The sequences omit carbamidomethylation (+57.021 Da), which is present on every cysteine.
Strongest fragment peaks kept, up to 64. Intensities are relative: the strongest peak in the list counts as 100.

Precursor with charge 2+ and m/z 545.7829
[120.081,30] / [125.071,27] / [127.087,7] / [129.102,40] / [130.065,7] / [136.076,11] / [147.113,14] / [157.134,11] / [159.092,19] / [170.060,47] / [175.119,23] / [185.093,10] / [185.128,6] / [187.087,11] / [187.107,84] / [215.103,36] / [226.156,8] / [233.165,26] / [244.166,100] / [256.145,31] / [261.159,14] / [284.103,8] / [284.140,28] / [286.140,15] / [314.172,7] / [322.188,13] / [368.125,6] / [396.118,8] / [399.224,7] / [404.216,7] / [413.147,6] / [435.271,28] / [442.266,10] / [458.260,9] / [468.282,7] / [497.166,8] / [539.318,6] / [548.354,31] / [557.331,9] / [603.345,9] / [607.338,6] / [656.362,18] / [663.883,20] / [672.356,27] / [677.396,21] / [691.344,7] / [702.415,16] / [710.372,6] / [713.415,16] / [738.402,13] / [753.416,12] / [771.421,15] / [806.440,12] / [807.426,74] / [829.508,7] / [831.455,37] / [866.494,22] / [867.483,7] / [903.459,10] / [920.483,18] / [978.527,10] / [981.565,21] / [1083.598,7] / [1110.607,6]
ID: PWPFSESIK
Confidence: fairly high
Mods: none; Precursor error: +1.6 ppm; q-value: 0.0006; Source protein: Autophagy-related protein 2 homolog B (Atg2b, Q80XK6); Position in protein: 2-10; Organism: Mus musculus; Order not fixed by the main ion series: P1-W2, F4-I8
Peak annotations: imm F (120.081), y1-H2O (129.102), y1 (147.113), imm W (159.092), a2 (256.145), b2 (284.140), y7 2+ (404.216), y4-H2O (458.260), y6 (710.372), y7 (807.426)
Apparently also in the isolation window: DVAIKEPLVDVVDPK, charge 3, m/z 546.31; its peaks: b2 (215.103), y2 (244.166), b3 (286.140), b4 (399.224), y5 (557.331), b6 (656.362), y6 (672.356), b7 (753.416), y7 (771.421), b8 (866.494), y9 (981.565), y10 (1110.607)

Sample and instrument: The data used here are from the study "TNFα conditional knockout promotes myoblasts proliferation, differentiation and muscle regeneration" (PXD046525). The sample material stems from Mus musculus. The sample: material: primary myoblasts; genotype: floxed control (Tnf flox); time: 2 days differentiation; extract: cytoplasmic protein fraction. Peptides were generated by digestion with trypsin. Run on Orbitrap Exploris 480, fragmented with HCD.